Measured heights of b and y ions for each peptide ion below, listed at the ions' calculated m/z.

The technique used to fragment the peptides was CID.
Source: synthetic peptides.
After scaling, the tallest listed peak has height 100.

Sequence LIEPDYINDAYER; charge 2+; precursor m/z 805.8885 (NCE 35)
1436.658	1.0 "b12"
1384.602	12.0 "y11"
1307.615	2.0 "b11"
1255.559	100.0 "y10"
1158.506	2.0 "y9"
1144.552	3.0 "b10"
1073.515	2.0 "b9"
1043.479	8.0 "y8"
880.416	16.0 "y7"
844.445	5.0 "b7"
767.332	24.0 "y6"
749.346	6.0 "y12(2+)"
731.361	7.0 "b6"
692.804	41.0 "y11(2+)"
653.289	8.0 "y5"
628.283	71.0 "y10(2+)"
568.298	3.0 "b5"
538.262	5.0 "y4"
467.225	6.0 "y3"
453.271	2.0 "b4"
356.218	13.0 "b3"
304.162	3.0 "y2"

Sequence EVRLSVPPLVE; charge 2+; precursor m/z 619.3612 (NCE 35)
1090.662	3.0 "b10"
991.594	15.0 "b9"
853.503	1.0 "y8"
781.457	3.0 "b7"
684.404	88.0 "b6"
653.387	2.0 "y6"
585.336	2.0 "b5"
554.318	88.0 "y5"
545.835	100.0 "b10(2+)"
505.306	3.0 "y9(2+)"
496.300	13.0 "b9(2+)"
457.266	2.0 "y4"
439.758	1.0 "b8(2+)"
385.219	2.0 "b3"
247.129	5.0 "y2"

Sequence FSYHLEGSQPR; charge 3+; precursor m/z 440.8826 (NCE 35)
786.410	5.0 "y7"
777.357	2.0 "b6"
673.326	7.0 "y6"
648.314	2.0 "b5"
587.286	100.0 "y10(2+)"
573.764	2.0 "b10(2+)"
544.284	48.0 "y5"
543.770	71.0 "y9(2+)"
535.230	15.0 "b4"
525.238	4.0 "b9(2+)"
487.262	5.0 "y4"
462.238	8.0 "y8(2+)"
461.209	2.0 "b8(2+)"
417.693	7.0 "b7(2+)"
400.230	8.0 "y3"
398.171	4.0 "b3"
393.709	5.0 "y7(2+)"
389.182	12.0 "b6(2+)"
324.661	1.0 "b5(2+)"
272.646	2.0 "y5(2+)"
272.172	13.0 "y2"
244.135	1.0 "y4(2+)"
235.108	12.0 "b2"
200.619	2.0 "y3(2+)"
175.119	1.0 "y1"

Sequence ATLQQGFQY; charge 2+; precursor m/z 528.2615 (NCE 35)
883.431	1.0 "y7"
874.442	100.0 "b8"
770.347	10.0 "y6"
746.383	49.0 "b7"
642.288	41.0 "y5"
599.315	11.0 "b6"
542.293	34.0 "b5"
514.230	44.0 "y4"
457.208	10.0 "y3"
414.235	38.0 "b4"
310.140	31.0 "y2"
286.176	4.0 "b3"
182.081	41.0 "y1"
173.092	1.0 "b2"

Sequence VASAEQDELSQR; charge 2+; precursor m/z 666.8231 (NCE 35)
1233.571	2.0 "y11"
1162.533	33.0 "y10"
1158.527	9.0 "b11"
1075.501	23.0 "y9"
1030.469	5.0 "b10"
1004.464	62.0 "y8"
943.437	37.0 "b9"
875.422	88.0 "y7"
830.353	15.0 "b8"
747.363	74.0 "y6"
701.310	14.0 "b7"
632.336	31.0 "y5"
617.289	27.0 "y11(2+)"
586.283	17.0 "b6"
581.770	100.0 "y10(2+)"
538.254	9.0 "y9(2+)"
503.294	52.0 "y4"
458.225	15.0 "b5"
438.215	3.0 "y7(2+)"
390.210	93.0 "y3"
329.182	4.0 "b4"
303.178	12.0 "y2"
258.145	9.0 "b3"

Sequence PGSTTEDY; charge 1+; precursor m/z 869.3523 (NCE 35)
715.278	3.0 "y6"
688.278	100.0 "b7"
628.246	3.0 "y5"
573.251	22.0 "b6"
527.198	4.0 "y4"
444.209	5.0 "b5"
426.151	10.0 "y3"
343.161	6.0 "b4"
297.108	1.0 "y2"

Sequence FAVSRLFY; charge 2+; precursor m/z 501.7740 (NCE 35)
855.472	9.0 "y7"
821.467	56.0 "b7"
784.435	100.0 "y6"
685.367	59.0 "y5"
674.398	40.0 "b6"
598.335	7.0 "y4"
561.314	8.0 "b5"
442.234	3.0 "y3"
428.240	1.0 "y7(2+)"
411.237	21.0 "b7(2+)"
405.213	3.0 "b4"
392.721	19.0 "y6(2+)"
329.150	31.0 "y2"
318.181	12.0 "b3"
219.113	50.0 "b2"
182.081	23.0 "y1"

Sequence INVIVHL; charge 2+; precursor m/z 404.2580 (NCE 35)
694.425	23.0 "y6"
676.414	5.0 "b6"
580.382	100.0 "y5"
539.355	4.0 "b5"
481.313	59.0 "y4"
440.287	6.0 "b4"
368.229	41.0 "y3"
347.716	7.0 "y6(2+)"
338.711	13.0 "b6(2+)"
327.203	31.0 "b3"
290.694	3.0 "y5(2+)"
269.161	8.0 "y2"
228.134	65.0 "b2"
132.102	4.0 "y1"

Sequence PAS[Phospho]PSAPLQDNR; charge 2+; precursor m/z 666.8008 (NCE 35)
1164.505	2.0 "y10"
1044.440	13.0 "b10"
997.506	62.0 "y9"
929.413	2.0 "b9"
900.453	3.0 "y8"
813.421	26.0 "y7"
801.354	1.0 "b8"
742.384	100.0 "y6"
645.331	3.0 "y5"
618.274	90.0 "y11(2+)"
591.217	8.0 "b6"
582.756	3.0 "y10(2+)"
532.247	8.0 "y4"
520.180	3.0 "b5"
499.257	5.0 "y9(2+)"
450.730	1.0 "y8(2+)"
433.148	1.0 "b4"
407.214	4.0 "y7(2+)"
404.189	11.0 "y3"
371.696	3.0 "y6(2+)"
336.096	31.0 "b3"
289.162	26.0 "y2"

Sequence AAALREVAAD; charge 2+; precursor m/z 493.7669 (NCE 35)
853.489	22.0 "b9"
844.452	11.0 "y8"
782.452	73.0 "b8"
773.415	5.0 "y7"
711.415	71.0 "b7"
660.331	10.0 "y6"
612.346	5.0 "b6"
504.230	4.0 "y5"
483.304	7.0 "b5"
458.248	6.0 "y9(2+)"
427.248	100.0 "b9(2+)"
422.730	14.0 "y8(2+)"
391.730	48.0 "b8(2+)"
387.211	3.0 "y7(2+)"
375.187	4.0 "y4"
356.211	4.0 "b7(2+)"
327.203	4.0 "b4"
276.119	23.0 "y3"
242.156	1.0 "b5(2+)"
214.119	4.0 "b3"
205.082	28.0 "y2"
143.081	3.0 "b2"

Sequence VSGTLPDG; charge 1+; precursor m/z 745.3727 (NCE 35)
670.341	9.0 "b7"
646.304	2.0 "y7"
559.272	7.0 "y6"
555.314	2.0 "b6"
502.251	2.0 "y5"
458.261	100.0 "b5"
401.203	9.0 "y4"
345.177	2.0 "b4"
288.119	48.0 "y3"

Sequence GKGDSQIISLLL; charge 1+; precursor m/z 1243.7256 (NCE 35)
1112.631	100.0 "b11"
999.547	59.0 "b10"
886.463	11.0 "b9"
799.431	24.0 "b8"
686.347	10.0 "b7"
671.470	2.0 "y6"
573.263	4.0 "b6"
558.386	2.0 "y5"

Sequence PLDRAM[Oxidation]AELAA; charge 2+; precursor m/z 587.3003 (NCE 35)
1013.508	12.0 "b9"
963.456	6.0 "y9"
900.424	16.0 "b8"
848.429	2.0 "y8"
771.382	6.0 "b7"
700.345	8.0 "b6"
553.309	3.0 "b5"
542.776	100.0 "b10(2+)"
507.258	100.0 "b9(2+)"
482.272	3.0 "b4"
474.256	2.0 "y5"
450.716	30.0 "b8(2+)"
403.219	2.0 "y4"
386.195	3.0 "b7(2+)"
350.676	2.0 "b6(2+)"
326.171	3.0 "b3"
274.176	2.0 "y3"
211.144	1.0 "b2"

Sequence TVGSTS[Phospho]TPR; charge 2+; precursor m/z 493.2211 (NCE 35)
785.319	100.0 "y7"
728.297	4.0 "y6"
641.265	6.0 "y5"
540.218	3.0 "y4"
446.225	2.0 "b5"
442.697	5.0 "y8(2+)"
393.163	5.0 "y7(2+)"
373.219	2.0 "y3"
345.177	2.0 "b4"
272.172	4.0 "y2"
270.613	1.0 "y4(2+)"
258.145	3.0 "b3"
201.123	29.0 "b2"